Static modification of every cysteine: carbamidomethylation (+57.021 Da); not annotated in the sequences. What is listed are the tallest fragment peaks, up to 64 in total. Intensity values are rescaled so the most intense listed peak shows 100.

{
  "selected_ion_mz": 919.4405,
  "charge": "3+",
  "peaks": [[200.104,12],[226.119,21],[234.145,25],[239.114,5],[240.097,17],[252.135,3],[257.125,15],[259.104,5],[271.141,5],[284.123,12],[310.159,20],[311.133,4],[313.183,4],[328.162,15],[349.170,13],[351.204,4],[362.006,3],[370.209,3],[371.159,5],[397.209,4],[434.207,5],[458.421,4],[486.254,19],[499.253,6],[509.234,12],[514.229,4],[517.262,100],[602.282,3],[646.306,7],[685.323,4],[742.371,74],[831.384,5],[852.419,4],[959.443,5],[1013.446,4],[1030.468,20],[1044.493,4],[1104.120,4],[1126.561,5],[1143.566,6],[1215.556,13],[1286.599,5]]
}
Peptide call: YQK[Biotin]NAQAIQQAAGNSSQPQPADSK [0.90]
Mods: biotinylation on K3
Formula: C115H182N36O41S
Precursor mass error: +0.5 ppm
Bond coverage: 12 of 23
Protein match: non-specific serine/threonine protein kinase (SMACR_01363, A0A8S8ZYD9)
Organism: Sordaria macrospora
Residues whose order the peaks leave open: Y1-K3, N4-A5, Q9-A11, G13-N14, S15-Q17, P18-Q19, P20-A21, S23-K24
Ions assigned: 234.145 is y_2 | 349.170 is y_3 | 517.262 is y_5 | 742.371 is y_7 | 1044.493 is y_10 | 1215.556 is y_12 | 1286.599 is y_13 | 646.306 is b_3 | 831.384 is b_5 | 959.443 is b_6 | 1030.468 is b_7 | 1143.566 is b_8 | 499.253 is y_5-H2O | 852.419 is y_8-H2O | 514.229 is y_10-NH3²⁺ | 1013.446 is b_7-NH3 | 200.104 is AQ internal | 226.119 is QP internal | 257.125 is QQ internal | 259.104 is GNS internal | 271.141 is AQA internal | 284.123 is PAD internal | 328.162 is QQA internal | 370.209 is IQQ internal | 371.159 is PADS internal | 509.234 is PQPAD internal

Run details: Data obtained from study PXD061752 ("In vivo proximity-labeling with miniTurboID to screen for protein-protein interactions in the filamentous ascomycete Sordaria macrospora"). Material from Sordaria macrospora was analysed. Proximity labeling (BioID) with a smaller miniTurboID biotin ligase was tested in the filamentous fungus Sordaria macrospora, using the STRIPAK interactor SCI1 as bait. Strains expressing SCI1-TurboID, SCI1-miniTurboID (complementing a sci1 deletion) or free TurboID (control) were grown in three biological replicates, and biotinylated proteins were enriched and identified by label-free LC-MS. Experimental condition: material: mycelium, biotin affinity-enriched proteins; medium: Biomalt maize medium. Protein cleavage by trypsin. Measured on Q Exactive HF. The software merged each recognised isotope cluster into one peak at charge 1.